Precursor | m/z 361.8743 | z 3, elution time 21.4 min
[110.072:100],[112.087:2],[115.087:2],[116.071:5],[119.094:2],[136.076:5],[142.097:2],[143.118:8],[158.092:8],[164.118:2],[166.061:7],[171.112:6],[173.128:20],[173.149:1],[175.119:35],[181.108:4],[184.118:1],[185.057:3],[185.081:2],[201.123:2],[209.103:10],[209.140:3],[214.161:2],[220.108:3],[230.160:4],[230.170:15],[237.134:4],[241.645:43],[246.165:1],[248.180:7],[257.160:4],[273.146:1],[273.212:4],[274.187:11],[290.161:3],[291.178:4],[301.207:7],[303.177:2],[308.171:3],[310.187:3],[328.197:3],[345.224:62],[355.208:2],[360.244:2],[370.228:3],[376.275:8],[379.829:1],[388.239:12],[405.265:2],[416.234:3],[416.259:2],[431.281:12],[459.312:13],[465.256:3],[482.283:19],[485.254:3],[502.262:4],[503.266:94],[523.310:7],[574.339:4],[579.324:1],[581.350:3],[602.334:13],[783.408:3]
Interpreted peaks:
m/z 175.119: y1 +R
m/z 274.187: y2 +V
m/z 345.224: y3 +A
m/z 482.283: y4 +H
m/z 241.645: y4++
m/z 581.350: y5 +V
m/z 291.178: y5++
m/z 783.408: y7 +SD
m/z 301.207: b1 +[TMT6plex]-A
m/z 388.239: b2 +S
m/z 503.266: b3 +D
m/z 602.334: b4 +V
m/z 158.092: y1-NH3
m/z 257.160: y2-NH3
m/z 328.197: y3-NH3
m/z 465.256: y4-NH3
m/z 370.228: b2-H2O
m/z 485.254: b3-H2O
m/z 273.212: a1
m/z 360.244: a2
m/z 574.339: a4
m/z 143.118: internal AV-CO
m/z 171.112: internal AV
m/z 181.108: internal HA-CO
m/z 209.103: internal HA
m/z 209.140: internal VH-CO
m/z 237.134: internal VH
m/z 308.171: internal VHA
m/z 110.072: immonium H
m/z 112.087: immonium R-NH3
m/z 230.170: whole tag
Hits: {"[TMT6plex]-ASDVHAVR": "99%"}
Modified residues: a TMT 6/10/11-plex tag on the N-terminus
Monoisotopic mass: 1082.6035 Da
Matched intensity: 79%
Protein match: Pyruvate kinase (PKM, A0A3Q2I196)
Position in protein: 314-321
Residues whose order the peaks leave open: none

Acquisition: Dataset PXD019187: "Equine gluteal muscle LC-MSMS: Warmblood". This sample is of Equus caballus origin. Recorded for this sample: strain: Warmblood; material: gluteus medius muscle; mixed groups: myofibrillar myopathy and control horses in one TMT10 set; extract: RIPA buffer protein extract, tryptic peptides. Enzymatic digestion was performed using trypsin. Instrument for these spectra: Q Exactive HF.